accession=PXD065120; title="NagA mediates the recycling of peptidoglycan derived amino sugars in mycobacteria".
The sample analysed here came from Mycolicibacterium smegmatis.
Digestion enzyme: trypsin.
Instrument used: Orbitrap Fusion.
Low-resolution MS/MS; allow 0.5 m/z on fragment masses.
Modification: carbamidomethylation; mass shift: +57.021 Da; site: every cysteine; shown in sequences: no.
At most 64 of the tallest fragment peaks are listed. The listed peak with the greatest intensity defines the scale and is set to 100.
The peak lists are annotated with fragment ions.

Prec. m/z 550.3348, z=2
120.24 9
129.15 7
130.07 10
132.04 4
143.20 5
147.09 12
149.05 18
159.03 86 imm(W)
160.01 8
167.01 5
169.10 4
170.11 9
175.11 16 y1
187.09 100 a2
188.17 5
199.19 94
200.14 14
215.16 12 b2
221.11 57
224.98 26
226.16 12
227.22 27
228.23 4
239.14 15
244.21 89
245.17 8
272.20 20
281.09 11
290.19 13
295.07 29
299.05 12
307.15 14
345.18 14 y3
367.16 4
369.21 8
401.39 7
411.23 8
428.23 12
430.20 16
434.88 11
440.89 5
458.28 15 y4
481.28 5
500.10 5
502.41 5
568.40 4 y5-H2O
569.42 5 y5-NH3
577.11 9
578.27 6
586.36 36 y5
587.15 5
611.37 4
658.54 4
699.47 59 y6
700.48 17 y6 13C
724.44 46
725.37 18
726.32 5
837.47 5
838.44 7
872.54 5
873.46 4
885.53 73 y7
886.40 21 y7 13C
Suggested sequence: TLWLQLGLR [very strong, 99%]
Calculated mass: 1098.6550 Da; Matched intensity: 38%; Protein match: CoA binding domain protein (MSMEI_0231, I7FVU5); Residues whose order the peaks leave open: T1-L2, G7-L8